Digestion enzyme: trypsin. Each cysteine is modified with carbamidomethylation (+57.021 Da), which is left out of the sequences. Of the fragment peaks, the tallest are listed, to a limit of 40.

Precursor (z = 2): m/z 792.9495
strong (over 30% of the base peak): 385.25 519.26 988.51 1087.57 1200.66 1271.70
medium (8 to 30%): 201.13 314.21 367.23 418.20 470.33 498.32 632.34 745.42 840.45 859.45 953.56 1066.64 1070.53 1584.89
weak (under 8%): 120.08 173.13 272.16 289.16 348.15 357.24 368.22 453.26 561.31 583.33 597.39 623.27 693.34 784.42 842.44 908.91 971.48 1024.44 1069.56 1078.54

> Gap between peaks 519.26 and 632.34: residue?
The match is leucine or isoleucine (L/I): gap 113.08, residue mass 113.08.

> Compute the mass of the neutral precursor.
Multiplying (m/z − 1.00728) by 2 gives a neutral mass of 1583.884 Da.

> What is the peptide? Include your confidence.
SLLAIVENLLTENR (confidence 0.99)

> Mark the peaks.
173.13: a2, 201.13: b2, 289.16: y2, 314.21: b3, 367.23: b4-18, 385.25: b4, 418.20: y3, 470.33: a5, 498.32: b5, 519.26: y4, 597.39: b6, 632.34: y5, 745.42: y6, 784.42: p-17(2+), 842.44: y7-17, 859.45: y7, 953.56: b9, 971.48: y8-17, 988.51: y8, 1066.64: b10, 1069.56: y9-18, 1070.53: y9-17, 1087.57: y9, 1200.66: y10, 1271.70: y11, 1584.89: p

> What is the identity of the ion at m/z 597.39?
The peak at m/z 597.39 comes from b6, that is, the first 6 residues (SLLAIV), charge 1+.

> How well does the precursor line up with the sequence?
The expected m/z is 792.9514, making the error -2.4 ppm.

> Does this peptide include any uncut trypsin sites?
None.